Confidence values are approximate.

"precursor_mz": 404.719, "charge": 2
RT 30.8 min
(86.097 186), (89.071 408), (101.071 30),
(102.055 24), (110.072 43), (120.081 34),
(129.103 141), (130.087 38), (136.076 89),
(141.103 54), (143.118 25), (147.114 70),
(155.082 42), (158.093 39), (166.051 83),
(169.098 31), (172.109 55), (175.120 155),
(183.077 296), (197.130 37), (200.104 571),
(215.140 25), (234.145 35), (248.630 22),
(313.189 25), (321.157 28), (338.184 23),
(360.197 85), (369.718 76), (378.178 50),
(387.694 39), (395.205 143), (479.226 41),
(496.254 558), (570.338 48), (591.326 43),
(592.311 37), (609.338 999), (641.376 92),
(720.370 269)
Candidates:
#1 AQITGYR: moderate
Assignments: {"y_5": 609.338, "b_2": 200.104, "y_4": 496.254, "b_2-NH3": 183.077, "y_6-NH3": 720.370, "immonium L/I": 86.097, "y_1": 175.120, "y_3": 395.205, "immonium Y": 136.076, "y_6-H2O²⁺": 360.197, "a_2": 172.109, "y_3-NH3": 378.178, "y_5-H2O": 591.326, "y_4-NH3": 479.226, "y_1-NH3": 158.093, "internal IT-H2O": 197.130, "y_5-NH3": 592.311, "immonium Q": 101.071, "y_2-NH3": 321.157, "b_3": 313.189, "internal IT": 215.140, "y_2": 338.184, "y_4²⁺": 248.630}

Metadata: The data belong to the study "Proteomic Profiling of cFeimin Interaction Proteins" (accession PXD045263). The origin of the sample is Homo sapiens. The sample: strain: HSkMC; material: skeletal muscle cells; genotype: overexpression of Flag-tagged cFeimin; treatment: adenoviral infection; bait Flag-cFeimin; time: 48 h differentiation; extract: anti-Flag (DYKDDDK) agarose pull-down; fraction: gel region 50-75 kDa. Digestion of the proteins employed trypsin. The instrument was Orbitrap Fusion, and the fragmentation method was HCD.